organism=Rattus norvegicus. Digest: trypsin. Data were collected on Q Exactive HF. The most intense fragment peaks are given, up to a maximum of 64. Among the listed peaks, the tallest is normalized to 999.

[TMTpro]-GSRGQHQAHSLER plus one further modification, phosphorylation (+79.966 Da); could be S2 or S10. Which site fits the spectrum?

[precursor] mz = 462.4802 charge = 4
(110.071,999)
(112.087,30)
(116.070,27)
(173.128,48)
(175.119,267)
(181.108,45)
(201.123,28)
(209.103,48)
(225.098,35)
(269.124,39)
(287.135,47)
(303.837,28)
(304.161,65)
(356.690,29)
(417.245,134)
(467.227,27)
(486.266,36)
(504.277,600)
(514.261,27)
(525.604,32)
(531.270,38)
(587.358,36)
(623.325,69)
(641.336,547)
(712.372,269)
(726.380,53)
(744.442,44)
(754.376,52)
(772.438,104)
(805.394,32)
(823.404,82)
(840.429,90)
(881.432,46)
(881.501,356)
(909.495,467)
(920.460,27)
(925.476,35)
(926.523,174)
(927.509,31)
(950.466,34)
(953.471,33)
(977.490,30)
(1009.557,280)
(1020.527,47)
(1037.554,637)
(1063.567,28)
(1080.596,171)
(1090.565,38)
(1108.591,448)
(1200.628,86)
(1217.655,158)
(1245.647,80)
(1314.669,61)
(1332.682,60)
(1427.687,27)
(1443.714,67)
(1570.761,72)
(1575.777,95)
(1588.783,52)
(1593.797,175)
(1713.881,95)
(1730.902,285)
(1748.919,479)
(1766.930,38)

Answer: S2 ([TMTpro]-GS[Phospho]RGQHQAHSLER). The signal assigned to y4 at 504.277, y5 at 641.336 and y6 at 712.372 is compatible with S2 and not with S10.

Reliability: 0.99
Explained peaks: 175.119: y1; 304.161: y2; 417.245: y3; 504.277: y4; 641.336: y5; 712.372: y6; 356.690: y6²⁺; 840.429: y7; 977.490: y8; 287.135: y2-NH3; 486.266: y4-H2O; 623.325: y5-H2O; 823.404: y7-NH3; 587.358: b3-H3PO4; 772.438: b5-H3PO4; 909.495: b6-H3PO4; 1037.554: b7-H3PO4; 1108.591: b8-H3PO4; 1245.647: b9-H3PO4; 1332.682: b10-H3PO4; 173.128: int. SL-CO; 181.108: int. AH-CO; 201.123: int. SL; 209.103: int. AH; 225.098: int. HS; 467.227: int. HSLE; 110.071: immonium H; 112.087: immonium R-NH3